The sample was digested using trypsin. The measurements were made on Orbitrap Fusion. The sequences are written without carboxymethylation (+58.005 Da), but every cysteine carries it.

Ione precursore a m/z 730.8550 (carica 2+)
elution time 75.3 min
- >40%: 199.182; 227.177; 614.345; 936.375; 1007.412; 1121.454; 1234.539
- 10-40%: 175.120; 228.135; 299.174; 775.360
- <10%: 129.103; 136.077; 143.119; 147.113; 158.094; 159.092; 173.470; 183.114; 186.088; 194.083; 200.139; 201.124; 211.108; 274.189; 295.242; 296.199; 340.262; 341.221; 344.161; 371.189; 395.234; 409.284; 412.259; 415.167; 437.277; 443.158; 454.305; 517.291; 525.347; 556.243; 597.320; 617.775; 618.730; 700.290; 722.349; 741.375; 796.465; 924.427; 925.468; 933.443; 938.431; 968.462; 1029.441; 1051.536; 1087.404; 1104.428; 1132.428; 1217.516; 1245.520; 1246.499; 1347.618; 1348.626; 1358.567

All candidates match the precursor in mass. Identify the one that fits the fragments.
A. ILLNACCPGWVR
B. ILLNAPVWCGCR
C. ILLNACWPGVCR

Candidate A: ILLNACCPGWVR. Matched ions (b and y): 15 for A, 11 for B and 12 for C.

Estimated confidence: 99%
What each peak is: 158.094 = y1-NH3, 159.092 = imm(W), 175.120 = y1, 186.088 = int(NA), 199.182 = a2, 200.139 = int(LN-CO), 227.177 = b2, 228.135 = int(LN), 274.189 = y2, 299.174 = int(LNA), 340.262 = b3, 341.221 = int(LLN), 412.259 = int(LLNA), 437.277 = b4-NH3, 454.305 = b4, 517.291 = y4, 525.347 = b5, 597.320 = y5-NH3, 614.345 = y5, 617.775 = y10++, 722.349 = precursor-NH3++, 775.360 = y6, 936.375 = y7, 1007.412 = y8, 1104.428 = y9-NH3, 1121.454 = y9, 1217.516 = y10-NH3, 1234.539 = y10, 1347.618 = y11